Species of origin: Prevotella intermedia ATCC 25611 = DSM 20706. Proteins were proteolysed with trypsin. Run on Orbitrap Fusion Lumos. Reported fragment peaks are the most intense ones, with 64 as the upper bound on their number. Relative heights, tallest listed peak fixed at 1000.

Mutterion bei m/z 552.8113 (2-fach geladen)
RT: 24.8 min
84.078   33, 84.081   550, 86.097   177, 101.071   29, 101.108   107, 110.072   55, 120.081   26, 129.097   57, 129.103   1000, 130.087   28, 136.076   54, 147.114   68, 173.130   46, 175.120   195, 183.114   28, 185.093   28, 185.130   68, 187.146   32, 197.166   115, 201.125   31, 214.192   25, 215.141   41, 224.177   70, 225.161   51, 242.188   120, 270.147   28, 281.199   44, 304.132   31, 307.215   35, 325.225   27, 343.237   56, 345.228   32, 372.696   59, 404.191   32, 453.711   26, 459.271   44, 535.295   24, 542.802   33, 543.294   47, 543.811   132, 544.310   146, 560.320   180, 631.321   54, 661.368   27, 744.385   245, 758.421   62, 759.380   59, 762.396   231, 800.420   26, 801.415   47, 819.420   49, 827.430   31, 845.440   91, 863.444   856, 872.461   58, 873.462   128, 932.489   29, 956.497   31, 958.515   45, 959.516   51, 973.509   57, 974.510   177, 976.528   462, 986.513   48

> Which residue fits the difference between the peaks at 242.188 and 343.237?
Peak-to-peak difference 101.049; matches threonine (T), residue mass 101.048.

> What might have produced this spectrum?
KLTW[+15.9949]TNGLR
Probability correct: 0.90

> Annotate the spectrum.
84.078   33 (unknown), 84.081   550 (immonium K-NH3), 86.097   177 (immonium L/I), 101.071   29 (unknown), 101.108   107 (a1), 110.072   55 (unknown), 120.081   26 (unknown), 129.097   57 (unknown), 129.103   1000 (unknown), 130.087   28 (unknown), 136.076   54 (unknown), 147.114   68 (unknown), 173.130   46 (unknown), 175.120   195 (y1), 183.114   28 (unknown), 185.093   28 (unknown), 185.130   68 (unknown), 187.146   32 (int. LT-CO), 197.166   115 (unknown), 201.125   31 (unknown), 214.192   25 (a2), 215.141   41 (int. LT), 224.177   70 (b2-H2O), 225.161   51 (b2-NH3), 242.188   120 (b2), 270.147   28 (unknown), 281.199   44 (unknown), 304.132   31 (int. TW[+15.9949]), 307.215   35 (unknown), 325.225   27 (b3-H2O), 343.237   56 (b3), 345.228   32 (y3), 372.696   59 (y6-H2O++), 404.191   32 (unknown), 453.711   26 (unknown), 459.271   44 (y4), 535.295   24 (unknown), 542.802   33 (unknown), 543.294   47 (y5-NH3), 543.811   132 (precursor-H2O++), 544.310   146 (precursor-H2O++ M+1), 560.320   180 (y5), 631.321   54 (unknown), 661.368   27 (unknown), 744.385   245 (y6-H2O), 758.421   62 (unknown), 759.380   59 (unknown), 762.396   231 (y6), 800.420   26 (unknown), 801.415   47 (unknown), 819.420   49 (unknown), 827.430   31 (unknown), 845.440   91 (y7-H2O), 863.444   856 (y7), 872.461   58 (unknown), 873.462   128 (unknown), 932.489   29 (unknown), 956.497   31 (unknown), 958.515   45 (y8-H2O), 959.516   51 (y8-H2O M+1), 973.509   57 (unknown), 974.510   177 (unknown), 976.528   462 (y8), 986.513   48 (unknown)

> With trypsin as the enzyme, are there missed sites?
Missed cleavage count: 1; located after K1.

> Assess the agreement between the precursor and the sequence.
Calculated m/z 552.8116 implies an error of -0.6 ppm.

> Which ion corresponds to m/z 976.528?
m/z 976.528 = y8; the last 8 residues (LTWTNGLR), charge 1+.